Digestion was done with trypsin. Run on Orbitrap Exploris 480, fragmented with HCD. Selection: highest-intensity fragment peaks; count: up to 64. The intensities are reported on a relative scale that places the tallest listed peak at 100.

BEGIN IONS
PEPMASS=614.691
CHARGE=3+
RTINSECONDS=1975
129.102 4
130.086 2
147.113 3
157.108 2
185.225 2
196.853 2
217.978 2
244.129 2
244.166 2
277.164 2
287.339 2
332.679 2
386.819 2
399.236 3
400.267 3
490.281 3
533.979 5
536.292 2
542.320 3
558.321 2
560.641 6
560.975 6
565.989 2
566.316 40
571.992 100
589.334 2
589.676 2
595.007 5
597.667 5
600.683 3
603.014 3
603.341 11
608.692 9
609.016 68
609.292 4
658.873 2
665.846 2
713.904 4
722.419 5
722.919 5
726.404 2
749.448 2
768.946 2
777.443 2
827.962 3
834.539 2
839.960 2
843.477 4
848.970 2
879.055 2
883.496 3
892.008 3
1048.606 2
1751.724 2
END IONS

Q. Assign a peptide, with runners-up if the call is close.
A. {"RLEHQLHERLRLNK": "secure, 99%"}

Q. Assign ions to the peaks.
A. 609.016 (p-NH3+++); 608.692 (p-H2O+++); 722.919 (y11++ iso1); 722.419 (y11++); 713.904 (y11-NH3++); 843.477 (y13++); 129.102 (y1-H2O); 400.267 (y6++); 399.236 (b3); 147.113 (y1); 332.679 (b5++); 536.292 (b4); 726.404 (b11-NH3++); 1048.606 (y8-NH3); 130.086 (y1-NH3); 839.960 (b13-NH3++); 777.443 (b6); 244.129 (y2-NH3)

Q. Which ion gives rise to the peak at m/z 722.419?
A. The signal at m/z 722.419 corresponds to y11++, namely the last 11 residues (HQLHERLRLNK), charge 2+.

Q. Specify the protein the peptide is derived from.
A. Sin3 histone deacetylase corepressor complex component SDS3 isoform X1 (LOC113508796, A0A7E5X3A2), residues 111 to 124.

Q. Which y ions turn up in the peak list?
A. y1, y6, y11 and y13.

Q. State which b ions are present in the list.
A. b3, b4, b5 and b6.